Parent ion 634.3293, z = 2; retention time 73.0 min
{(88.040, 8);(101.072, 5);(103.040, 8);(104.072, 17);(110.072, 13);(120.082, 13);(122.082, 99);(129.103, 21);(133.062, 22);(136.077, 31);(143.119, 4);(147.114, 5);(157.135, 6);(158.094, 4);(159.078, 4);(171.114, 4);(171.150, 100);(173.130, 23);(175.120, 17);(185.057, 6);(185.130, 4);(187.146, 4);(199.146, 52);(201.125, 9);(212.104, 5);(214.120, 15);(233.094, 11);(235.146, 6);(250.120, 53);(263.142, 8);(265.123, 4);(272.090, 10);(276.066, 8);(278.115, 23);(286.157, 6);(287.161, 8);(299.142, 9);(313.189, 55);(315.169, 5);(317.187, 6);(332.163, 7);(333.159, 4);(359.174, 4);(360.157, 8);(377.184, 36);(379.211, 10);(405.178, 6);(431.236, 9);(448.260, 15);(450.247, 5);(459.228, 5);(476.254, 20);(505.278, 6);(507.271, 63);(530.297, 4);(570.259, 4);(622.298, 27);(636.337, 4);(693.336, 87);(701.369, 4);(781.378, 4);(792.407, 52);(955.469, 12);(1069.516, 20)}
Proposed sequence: VVNYVADGAGFR
Confidence in the match: 90%
Lower-ranked matches: none found
Molecular formula: C57H86N16O17
Calculated monoisotopic mass: 1266.6357 Da
Precursor mass error: +6.6 ppm
Explained intensity: 66%
Bond coverage: 9 of 11
Order not fixed by the main ion series: G10-F11
Matched peaks: y1+ +R at 175.120 | y3+ +GF at 379.211 | y4+ +A at 450.247 | y5+ +G at 507.271 | y6+ +D at 622.298 | y7+ +A at 693.336 | y8+ +V at 792.407 | y9+ +Y at 955.469 | y10+ +N at 1069.516 | b2+ +VV at 199.146 | b3+ +N at 313.189 | b4+ +Y at 476.254 | y1-NH3+ at 158.094 | b4-NH3+ at 459.228 | a2+ at 171.150 | a4+ at 448.260 | int. VA-CO at 143.119 | int. VA at 171.114 | int. VN at 214.120 | int. YV-CO at 235.146 | int. NY-CO at 250.120 | int. YV at 263.142 | int. NY at 278.115 | int. GAGF at 333.159 | int. VNY at 377.184 | Imm-D at 88.040 | Imm-F at 120.082 | Imm-Y at 136.077

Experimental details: Species in the dataset: Ixodes scapularis and Oryctolagus cuniculus. Laser-captured cement from skin cryosections extracted in urea buffer, reduced (TCEP), alkylated (iodoacetamide), trypsin-digested in solution; nanoflow reversed-phase C18 LC-MS/MS on Easy NanoLC II with Q Exactive, searched against tick and rabbit proteins. The sample was digested using trypsin. Data were collected on Q Exactive HF.